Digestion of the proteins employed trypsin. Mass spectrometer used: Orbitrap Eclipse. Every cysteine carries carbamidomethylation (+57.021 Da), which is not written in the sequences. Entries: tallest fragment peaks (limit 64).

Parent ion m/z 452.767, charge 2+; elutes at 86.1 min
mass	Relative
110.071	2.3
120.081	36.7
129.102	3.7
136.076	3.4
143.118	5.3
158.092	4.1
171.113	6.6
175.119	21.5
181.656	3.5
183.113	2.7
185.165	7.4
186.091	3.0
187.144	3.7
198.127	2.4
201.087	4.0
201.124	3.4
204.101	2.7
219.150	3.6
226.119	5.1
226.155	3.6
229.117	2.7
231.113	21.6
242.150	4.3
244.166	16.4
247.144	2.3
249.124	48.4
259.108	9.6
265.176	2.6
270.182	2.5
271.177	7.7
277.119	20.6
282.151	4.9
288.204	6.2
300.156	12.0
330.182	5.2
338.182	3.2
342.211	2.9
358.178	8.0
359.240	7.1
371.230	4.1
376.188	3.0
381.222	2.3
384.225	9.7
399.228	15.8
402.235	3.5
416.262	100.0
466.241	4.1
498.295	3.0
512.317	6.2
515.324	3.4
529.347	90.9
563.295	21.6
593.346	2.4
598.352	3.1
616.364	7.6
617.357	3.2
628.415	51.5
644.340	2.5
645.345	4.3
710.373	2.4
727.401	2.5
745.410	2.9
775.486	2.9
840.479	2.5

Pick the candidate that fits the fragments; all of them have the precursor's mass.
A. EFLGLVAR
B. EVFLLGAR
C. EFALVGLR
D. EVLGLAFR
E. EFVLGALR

Answer: E
In terms of matched b and y ions, the counts are 5 for A, 7 for B, 5 for C, 5 for D and 10 for E.

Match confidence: 0.99
Peaks accounted for: {"y(4)": 416.262, "y(5)": 529.347, "y(6)": 628.415, "a(2)": 249.124, "immonium F": 120.081, "y(1)": 175.119, "b(2)": 277.119, "b(2)-H2O": 259.108, "b(3)-H2O": 358.178, "y(2)-NH3": 271.177, "y(3)": 359.240, "y(5)-NH3": 512.317, "y(2)": 288.204, "int(LGA)": 242.150, "y(1)-NH3": 158.092, "int(FV-CO)": 219.150, "b(3)": 376.188, "y(3)-NH3": 342.211, "y(7)": 775.486, "y(5)^2+": 265.176, "int(VLG)": 270.182, "int(FV)": 247.144}
Probable second peptide in the scan: VAEVVLETLGTPK (3+, m/z 452.60): b(2) 171.113, y(2) 244.166, b(3) 300.156, b(4) 399.228, y(4) 402.235, b(5) 498.295, y(6) 616.364, y(7) 745.410